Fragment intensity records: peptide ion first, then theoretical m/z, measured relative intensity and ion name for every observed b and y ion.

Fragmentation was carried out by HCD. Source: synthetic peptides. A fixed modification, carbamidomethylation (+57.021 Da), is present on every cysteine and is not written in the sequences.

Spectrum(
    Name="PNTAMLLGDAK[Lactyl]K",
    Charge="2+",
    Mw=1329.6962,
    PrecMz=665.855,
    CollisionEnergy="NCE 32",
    m_z=np.array([147.113,212.103,313.151,347.229,352.203,384.188,418.266,515.228,533.293,590.314,628.312,703.398,741.396,798.418,816.483,947.523,984.482,1018.560,1119.608,1184.598,1233.651]),
    abundance=np.array([47,100,58,22,2,39,55,22,22,82,20,62,11,11,61,66,1,38,48,1,20]),
    ion=["y1+","b2+","b3+","y2+","y6++","b4+","y3+","b5+","y4+","y5+","b6+","y6+","b7+","b8+","y7+","y8+","b10+","y9+","y10+","b11+","y11+"]
)

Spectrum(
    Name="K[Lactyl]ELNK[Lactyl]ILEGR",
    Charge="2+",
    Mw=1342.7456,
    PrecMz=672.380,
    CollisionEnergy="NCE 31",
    m_z=np.array([175.119,232.140,330.166,361.183,379.208,443.250,451.259,474.267,557.293,585.324,587.351,757.409,787.467,901.510,1014.594,1143.637]),
    abundance=np.array([96,54,100,46,1,48,2,74,16,19,59,12,27,59,75,20]),
    ion=["y1+","y2+","b2+","y3+","b5++","b3+","y7++","y4+","b4+","b9++","y5+","b5+","y6+","y7+","y8+","y9+"]
)

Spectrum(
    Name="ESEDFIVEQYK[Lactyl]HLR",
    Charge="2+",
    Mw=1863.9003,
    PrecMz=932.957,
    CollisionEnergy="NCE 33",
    m_z=np.array([175.119,217.082,288.203,346.124,425.262,461.151,608.220,625.378,788.441,1045.542,1144.611,1257.695]),
    abundance=np.array([56,22,25,8,30,18,23,22,24,67,100,19]),
    ion=["y1+","b2+","y2+","b3+","y3+","b4+","b5+","y4+","y5+","y7+","y8+","y9+"]
)